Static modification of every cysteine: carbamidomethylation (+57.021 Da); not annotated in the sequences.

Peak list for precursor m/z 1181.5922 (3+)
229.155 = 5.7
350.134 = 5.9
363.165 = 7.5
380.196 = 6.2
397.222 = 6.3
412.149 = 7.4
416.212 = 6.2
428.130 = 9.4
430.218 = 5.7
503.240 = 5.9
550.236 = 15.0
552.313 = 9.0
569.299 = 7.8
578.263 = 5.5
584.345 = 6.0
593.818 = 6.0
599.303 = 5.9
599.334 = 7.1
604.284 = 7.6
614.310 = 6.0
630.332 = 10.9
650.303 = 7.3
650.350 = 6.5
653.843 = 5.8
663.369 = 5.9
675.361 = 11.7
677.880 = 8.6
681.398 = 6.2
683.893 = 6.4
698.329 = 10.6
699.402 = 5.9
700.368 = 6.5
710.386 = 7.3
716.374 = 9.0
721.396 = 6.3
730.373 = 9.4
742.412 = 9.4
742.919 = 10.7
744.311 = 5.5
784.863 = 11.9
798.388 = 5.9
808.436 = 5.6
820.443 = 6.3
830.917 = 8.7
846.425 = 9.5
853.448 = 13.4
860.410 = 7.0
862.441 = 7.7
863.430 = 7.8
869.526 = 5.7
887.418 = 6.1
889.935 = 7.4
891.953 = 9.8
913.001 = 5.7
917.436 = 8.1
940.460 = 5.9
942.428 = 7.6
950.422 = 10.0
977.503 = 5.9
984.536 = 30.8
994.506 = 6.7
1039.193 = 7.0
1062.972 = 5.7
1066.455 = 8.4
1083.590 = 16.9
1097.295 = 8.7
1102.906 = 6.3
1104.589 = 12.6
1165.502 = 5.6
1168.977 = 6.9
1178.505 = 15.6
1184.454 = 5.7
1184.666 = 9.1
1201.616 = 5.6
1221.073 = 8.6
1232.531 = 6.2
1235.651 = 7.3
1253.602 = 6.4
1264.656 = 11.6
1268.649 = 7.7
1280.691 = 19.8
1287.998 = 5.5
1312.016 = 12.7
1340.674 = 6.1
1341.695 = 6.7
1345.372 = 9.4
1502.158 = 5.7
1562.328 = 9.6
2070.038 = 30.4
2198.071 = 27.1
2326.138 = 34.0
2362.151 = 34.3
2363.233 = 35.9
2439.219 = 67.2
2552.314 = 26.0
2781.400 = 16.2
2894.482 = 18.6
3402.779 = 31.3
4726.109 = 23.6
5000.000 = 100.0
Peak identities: 550.236 b5, 653.843 y11++, 710.386 y12++, 863.430 b8, 891.953 y15++, 1104.589 b10, 1235.651 y10, 1340.674 y23++, 2070.038 y18, 2198.071 y19, 2326.138 y20, 2439.219 y21, 2552.314 y22, 2781.400 y24, 2894.482 y25
Peptide: AAFMEVLTQILQQGTEFDTLAETVLADRFER, 90%
PTMs: none; Chemical formula: C157H248N40O51S; Calculated mass: 3541.7763 Da; Precursor error: -6.1 ppm; Bond coverage: 13 of 30; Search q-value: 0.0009; Residues whose order the peaks leave open: A1-E5, G14-E16, F17-T19, E22-R31

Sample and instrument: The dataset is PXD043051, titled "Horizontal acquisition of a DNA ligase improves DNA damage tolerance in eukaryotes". The biological material was derived from Adineta vaga. Sample details: material: whole animal soluble protein extract. The protease here was trypsin. Which instrument? timsTOF Pro.